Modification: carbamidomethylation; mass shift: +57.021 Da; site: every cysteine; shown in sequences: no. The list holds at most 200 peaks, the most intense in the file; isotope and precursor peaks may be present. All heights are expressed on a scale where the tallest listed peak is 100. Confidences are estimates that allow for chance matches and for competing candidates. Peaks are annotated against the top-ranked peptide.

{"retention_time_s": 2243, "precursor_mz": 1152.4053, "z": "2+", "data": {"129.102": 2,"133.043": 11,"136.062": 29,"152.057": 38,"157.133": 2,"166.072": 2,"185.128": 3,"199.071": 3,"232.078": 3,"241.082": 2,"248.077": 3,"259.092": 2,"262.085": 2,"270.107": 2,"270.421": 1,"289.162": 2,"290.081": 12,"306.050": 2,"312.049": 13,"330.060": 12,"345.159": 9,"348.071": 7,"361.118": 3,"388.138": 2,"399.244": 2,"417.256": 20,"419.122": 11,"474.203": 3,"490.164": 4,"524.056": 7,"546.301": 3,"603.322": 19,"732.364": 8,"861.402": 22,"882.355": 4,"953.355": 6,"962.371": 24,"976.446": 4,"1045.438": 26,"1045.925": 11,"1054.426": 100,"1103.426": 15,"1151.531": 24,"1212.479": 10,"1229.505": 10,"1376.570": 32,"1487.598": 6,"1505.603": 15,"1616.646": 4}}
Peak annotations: 417.256 = y4, 546.301 = y5, 603.322 = y6, 732.364 = y7, 861.402 = y8, 976.446 = y9, 185.128 = b2, 345.159 = b3, 474.203 = b4, 129.102 = y1-H2O, 399.244 = y4-H2O, 157.133 = a2, 1103.426 = parent-H3PO4++, 361.118 = int(ACE), 388.138 = int(EEE), 419.122 = int(CEE), 490.164 = int(ACEE), 133.043 = imm(C(cam))
Hits:
1. IACEEEFS[+79.9663]DS[+79.9663]DEEGEGGRK, probability 99%
PTMs: phosphorylation on S8 and phosphorylation on S10 | Theoretical neutral mass: 2302.7974 Da | Measured neutral mass: 2302.796 Da | Order taken from the database: I1-A2, E5-S10, G16-K19

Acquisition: Sample from Mus musculus. Sample conditions: strain: MMTV-PyMT tumour-derived cancer cells; material: cultured tumour epithelial cells; time: 2 days; extract: phosphopeptides (TiO2 enrichment). Digest: trypsin. The measurements were made on Q Exactive.